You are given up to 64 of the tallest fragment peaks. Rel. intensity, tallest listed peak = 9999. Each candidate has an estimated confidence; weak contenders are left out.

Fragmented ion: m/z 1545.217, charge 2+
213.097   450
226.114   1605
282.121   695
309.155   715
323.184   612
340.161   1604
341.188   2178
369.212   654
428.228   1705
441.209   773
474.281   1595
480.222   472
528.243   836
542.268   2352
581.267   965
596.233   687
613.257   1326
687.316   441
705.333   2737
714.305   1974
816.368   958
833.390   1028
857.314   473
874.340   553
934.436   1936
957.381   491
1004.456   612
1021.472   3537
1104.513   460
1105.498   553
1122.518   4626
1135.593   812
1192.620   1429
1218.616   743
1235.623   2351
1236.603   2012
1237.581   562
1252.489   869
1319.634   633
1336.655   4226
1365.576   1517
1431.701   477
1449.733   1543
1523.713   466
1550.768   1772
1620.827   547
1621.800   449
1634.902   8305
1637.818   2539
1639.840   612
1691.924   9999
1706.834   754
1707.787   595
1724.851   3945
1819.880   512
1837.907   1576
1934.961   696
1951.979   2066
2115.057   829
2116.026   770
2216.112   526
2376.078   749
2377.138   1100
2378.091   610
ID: TPQNSADC(+57.02)TYNLSSTLTLTSTQYNSH(+57.02)K
Estimated confidence: likely
Could also be: none found
Observed mass: 3088.419 Da
Assignments: y9 (1122.518); y11 (1336.655); y15 (1724.851); y8 (1021.472); y5 (705.333); y14 (1637.818); y4 (542.268); y10 (1235.623); y2 (341.188); y17 (1951.979); b7 (714.305); y7 (934.436); y13 (1550.768); y3 (428.228); PQN internal (340.161); y16 (1837.907); y12 (1449.733); b12 (1365.576); PQNSAD internal (613.257); y6 (833.390); b6-H2O (581.267); y6-NH3 (816.368); b11 (1252.489); b5 (528.243); y18 (2115.057); b4 (441.209); y15-H2O (1706.834); b3-H2O (309.155); y17-NH3 (1934.961); SH(+57.02) internal (282.121); y11-NH3 (1319.634); y2-H2O (323.184); y8-NH3 (1004.456); y21-NH3^2+ (1237.581); b8 (874.340); y9-NH3 (1105.498); y19 (2216.112); b9-H2O (957.381); b8-NH3 (857.314); y9-H2O (1104.513); y5-H2O (687.316)

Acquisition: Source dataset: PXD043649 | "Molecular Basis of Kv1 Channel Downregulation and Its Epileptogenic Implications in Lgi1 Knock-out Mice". Species: Mus musculus. Brain homogenate, CHAPS-solubilised, anti-Kv1.2 immunoprecipitation; proteins stacked in gel, reduced, alkylated, trypsin/LysC digested; nanoLC (Ultimate 3000) on Q Exactive. Sample details: extract: anti-Kv1.2 immunoprecipitate (CHAPS-solubilised). Digestion of the proteins employed trypsin. Instrument: Q Exactive.